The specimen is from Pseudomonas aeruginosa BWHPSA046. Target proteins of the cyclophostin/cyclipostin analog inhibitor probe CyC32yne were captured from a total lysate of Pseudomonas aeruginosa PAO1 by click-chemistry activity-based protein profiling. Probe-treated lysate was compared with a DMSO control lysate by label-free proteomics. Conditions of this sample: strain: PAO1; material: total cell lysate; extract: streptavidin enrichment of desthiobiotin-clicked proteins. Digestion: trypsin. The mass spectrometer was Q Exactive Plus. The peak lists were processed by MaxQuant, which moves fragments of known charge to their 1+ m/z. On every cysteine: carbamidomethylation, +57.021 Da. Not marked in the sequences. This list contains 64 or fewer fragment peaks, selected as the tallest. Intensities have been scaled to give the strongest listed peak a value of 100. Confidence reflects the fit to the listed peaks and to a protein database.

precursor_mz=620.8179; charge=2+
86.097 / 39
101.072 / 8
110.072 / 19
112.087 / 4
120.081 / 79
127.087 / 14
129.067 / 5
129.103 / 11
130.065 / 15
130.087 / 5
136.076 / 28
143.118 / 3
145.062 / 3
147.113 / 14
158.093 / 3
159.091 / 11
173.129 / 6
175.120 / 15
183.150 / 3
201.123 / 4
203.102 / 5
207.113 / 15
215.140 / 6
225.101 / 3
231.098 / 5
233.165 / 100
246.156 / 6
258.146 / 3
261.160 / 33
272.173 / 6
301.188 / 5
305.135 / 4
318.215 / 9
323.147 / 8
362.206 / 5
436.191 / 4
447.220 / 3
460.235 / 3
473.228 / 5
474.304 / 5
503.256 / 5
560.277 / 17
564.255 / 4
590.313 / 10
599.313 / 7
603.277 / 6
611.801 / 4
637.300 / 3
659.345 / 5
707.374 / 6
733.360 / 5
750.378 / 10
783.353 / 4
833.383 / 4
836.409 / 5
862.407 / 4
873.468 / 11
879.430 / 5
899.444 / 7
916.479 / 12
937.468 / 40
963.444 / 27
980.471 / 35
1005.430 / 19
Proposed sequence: FLTEEM(ox)GVK(carb)K
Chance of being right: 90%
Other candidates: none in contention
Molecular formula: C54H89N13O18S
Theoretical neutral mass: 1239.6169 Da
Cleavages seen: 6 of 9
From protein: Isocitrate dehydrogenase [NADP] (icd, Q02NB5)
Location: 180-189
Measured neutral mass: 1239.621 Da
Stretches of unproven order: F1-L2, E5-M6, G7-V8
Marked peaks: 86.097 (imm. L/I); 120.081 (imm. F); 129.103 (y1-H2O); 130.087 (y1-NH3); 147.113 (y1); 203.102 (internal TE-CO); 215.140 (internal LT); 231.098 (internal TE); 233.165 (a2); 261.160 (b2); 301.188 (y2-NH3); 318.215 (y2); 362.206 (b3); 473.228 (internal LTEE); 474.304 (y4); 733.360 (y6-NH3); 750.378 (y6); 862.407 (y7-NH3); 879.430 (y7); 916.479 (y8-CH4SO); 963.444 (y8-NH3); 980.471 (y8)